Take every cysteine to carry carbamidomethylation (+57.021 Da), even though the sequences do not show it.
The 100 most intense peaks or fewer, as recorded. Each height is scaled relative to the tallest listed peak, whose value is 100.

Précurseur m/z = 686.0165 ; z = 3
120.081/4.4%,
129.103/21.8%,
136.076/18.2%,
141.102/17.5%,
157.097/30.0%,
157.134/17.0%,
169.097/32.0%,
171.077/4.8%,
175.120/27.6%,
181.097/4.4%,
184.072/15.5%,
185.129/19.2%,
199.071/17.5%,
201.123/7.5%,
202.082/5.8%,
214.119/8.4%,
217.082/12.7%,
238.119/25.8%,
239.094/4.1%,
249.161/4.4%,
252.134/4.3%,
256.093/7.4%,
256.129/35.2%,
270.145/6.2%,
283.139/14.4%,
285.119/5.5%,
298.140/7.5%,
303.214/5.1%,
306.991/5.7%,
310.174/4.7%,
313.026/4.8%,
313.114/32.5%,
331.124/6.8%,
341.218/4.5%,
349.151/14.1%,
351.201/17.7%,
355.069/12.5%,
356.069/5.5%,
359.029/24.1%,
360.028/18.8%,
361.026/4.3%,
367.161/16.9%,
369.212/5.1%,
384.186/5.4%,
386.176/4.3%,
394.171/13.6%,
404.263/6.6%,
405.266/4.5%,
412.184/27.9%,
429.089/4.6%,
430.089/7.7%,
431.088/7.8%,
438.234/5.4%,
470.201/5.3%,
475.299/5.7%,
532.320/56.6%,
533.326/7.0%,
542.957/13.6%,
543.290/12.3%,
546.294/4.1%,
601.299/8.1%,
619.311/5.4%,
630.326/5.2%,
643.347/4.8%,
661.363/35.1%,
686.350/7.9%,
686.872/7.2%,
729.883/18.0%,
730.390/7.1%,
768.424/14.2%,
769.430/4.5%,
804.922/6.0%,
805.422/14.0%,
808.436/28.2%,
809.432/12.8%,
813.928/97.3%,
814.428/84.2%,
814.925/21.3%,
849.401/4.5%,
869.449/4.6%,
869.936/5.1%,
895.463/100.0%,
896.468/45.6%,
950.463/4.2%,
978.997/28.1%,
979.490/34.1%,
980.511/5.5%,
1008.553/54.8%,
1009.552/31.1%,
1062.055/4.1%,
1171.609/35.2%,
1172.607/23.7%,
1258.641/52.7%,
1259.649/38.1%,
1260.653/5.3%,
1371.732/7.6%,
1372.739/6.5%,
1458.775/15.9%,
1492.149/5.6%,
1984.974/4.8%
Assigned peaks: 175.120: y1 +R, 303.214: y2 +K, 404.263: y3 +T, 475.299: y4 +A, 532.320: y5 +G, 661.363: y6 +E, 808.436: y7 +F, 895.463: y8 +S, 1008.553: y9 +L, 1171.609: y10 +Y, 1258.641: y11 +S, 1371.732: y12 +L, 1458.775: y13 +S, 729.883: y13^2, 813.928: y15^2 +PA, 978.997: y19^2, 157.097: b2 +VG, 214.119: b3 +G, 643.347: y6-H2O, 804.922: y15-H2O^2, 805.422: y15-NH3^2, 869.449: y16-H2O^2, 869.936: y16-NH3^2, 283.139: b4-H2O, 412.184: b5-H2O, 129.103: a2, 141.102: int PA-CO, 169.097: int PA, 184.072: int GGS-H2O, 199.071: int SE-H2O, 201.123: int SL, 202.082: int GGS, 217.082: int SE, 238.119: int PAS-H2O, 256.129: int PAS, 298.140: int EPA, 331.124: int GGSE, 369.212: int PASL, 619.311: int PASLSY, 120.081: immonium F, 136.076: immonium Y, 533.326: y5 M+1, 730.390: y13^2 M+1, 809.432: y7 M+1, 814.428: y15^2 M+1, 814.925: y15^2 M+2, 896.468: y8 M+1, 1009.552: y9 M+1, 1172.607: y10 M+1, 1259.649: y11 M+1, 1260.653: y11 M+2, 1372.739: y12 M+1
Interpretation: VGGSEPASLSYLSFEGATKR (high, 99%)
Elemental formula: C90H142N24O31
Precursor mass error: +0.2 ppm
Intensity explained: 73%
From protein: Exosome complex component RRP40 (EXOSC3, Q9NQT5)
Position in protein: 133-152
Protein's organism: Homo sapiens

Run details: Sample origin: Homo sapiens. Frag. method: HCD.